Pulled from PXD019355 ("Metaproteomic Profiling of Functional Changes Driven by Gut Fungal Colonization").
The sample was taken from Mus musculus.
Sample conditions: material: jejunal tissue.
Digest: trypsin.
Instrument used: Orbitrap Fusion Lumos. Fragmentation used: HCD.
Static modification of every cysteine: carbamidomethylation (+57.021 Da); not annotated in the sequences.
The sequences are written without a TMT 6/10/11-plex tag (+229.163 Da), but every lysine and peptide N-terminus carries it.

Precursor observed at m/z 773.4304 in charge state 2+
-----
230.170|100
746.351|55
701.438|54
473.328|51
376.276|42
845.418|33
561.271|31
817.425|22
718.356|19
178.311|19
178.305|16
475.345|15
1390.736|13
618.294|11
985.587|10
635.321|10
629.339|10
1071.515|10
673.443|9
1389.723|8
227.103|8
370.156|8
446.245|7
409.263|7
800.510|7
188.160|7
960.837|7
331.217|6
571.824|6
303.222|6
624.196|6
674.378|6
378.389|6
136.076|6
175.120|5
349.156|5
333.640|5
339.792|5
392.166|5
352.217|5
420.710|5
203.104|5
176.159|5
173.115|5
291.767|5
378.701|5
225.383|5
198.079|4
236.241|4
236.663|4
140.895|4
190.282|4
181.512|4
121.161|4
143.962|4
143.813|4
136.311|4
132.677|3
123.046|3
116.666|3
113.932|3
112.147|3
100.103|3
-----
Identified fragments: 376.276 is y1 +K, 475.345 is y2 +V, 701.438 is y4 +PE, 800.510 is y5 +V, 985.587 is y7 +GQ, 331.217 is b1 +T, 446.245 is b2 +D, 561.271 is b3 +D, 618.294 is b4 +G, 746.351 is b5 +Q, 845.418 is b6 +V, 1071.515 is b8 +PE, 303.222 is a1, 718.356 is a5, 817.425 is a6, 230.170 is intact tag
Possible sequences: {"TDDGQVPEVK": 0.99}
Mass error: +0.7 ppm; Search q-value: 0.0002; Taxon: Mus musculus; Measured neutral mass: 1544.846 Da; Order not fixed by the main ion series: P7-E8